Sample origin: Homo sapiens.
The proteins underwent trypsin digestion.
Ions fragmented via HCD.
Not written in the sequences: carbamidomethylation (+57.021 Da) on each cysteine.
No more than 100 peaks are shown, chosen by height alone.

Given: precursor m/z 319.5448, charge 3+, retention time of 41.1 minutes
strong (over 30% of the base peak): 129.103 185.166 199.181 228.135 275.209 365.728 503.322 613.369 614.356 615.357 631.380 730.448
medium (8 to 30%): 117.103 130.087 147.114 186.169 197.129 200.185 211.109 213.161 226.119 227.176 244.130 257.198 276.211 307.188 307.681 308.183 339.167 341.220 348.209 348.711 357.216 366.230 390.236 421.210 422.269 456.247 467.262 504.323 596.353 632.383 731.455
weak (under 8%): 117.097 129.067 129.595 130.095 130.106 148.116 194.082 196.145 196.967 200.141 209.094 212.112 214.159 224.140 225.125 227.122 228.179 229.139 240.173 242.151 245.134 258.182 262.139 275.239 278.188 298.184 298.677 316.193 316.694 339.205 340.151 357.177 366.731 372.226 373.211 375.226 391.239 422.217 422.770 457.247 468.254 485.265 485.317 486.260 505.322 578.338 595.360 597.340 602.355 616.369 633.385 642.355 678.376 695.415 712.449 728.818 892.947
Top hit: LIVQLDKK 0.99
Mods: none; Share of listed intensity explained: 83%; Backbone bonds with an ion: 7 of 7; From protein: Sodium-dependent phosphate transport protein 2B (SLC34A2, O95436); Protein positions: 274-281; Taxon: Homo sapiens
Assignments: a2 199.181, y2 275.209, int. IV-CO 185.166, y1-H2O 129.103, y5 631.380, y5-NH3 614.356, y4 503.322, int. VQ 228.135, y6 2+ 365.728, y6 730.448, y5-H2O 613.369, y5-NH3 isotope 615.357, y5 isotope 632.383, y3 390.236, y4 isotope 504.323, y5-NH3 2+ 307.681, y1 147.114, b2 227.176, int. DK 244.130, y6 isotope 731.455, y6 2+ isotope 366.230, int. IV 213.161, y2 isotope 276.211, y5-H2O 2+ 307.188, y2-H2O 257.198, int. IVQ 341.220, a2 isotope 200.185, int. VQLD 456.247, y1-NH3 130.087, int. IV-CO isotope 186.169, y7 2+ 422.269, y5-NH3 2+ isotope 308.183, y6-NH3 2+ 357.216, int. QLD 357.177, y7 2+ isotope 422.770, y3-H2O 372.226, int. QL 242.151, y6 2+ 2nd isotope 366.731, y5 2+ 316.193, y2-NH3 258.182, y2-NH3 2+ 129.595, int. VQ isotope 229.139, y3 isotope 391.239, y5 2nd isotope 633.385, y3-NH3 373.211, y5 2+ isotope 316.694, y4 2nd isotope 505.322, y1 isotope 148.116, int. DK isotope 245.134, int. VQLD isotope 457.247, b2 isotope 228.179, int. VQ-CO 200.141, y2-NH3 2+ isotope 130.095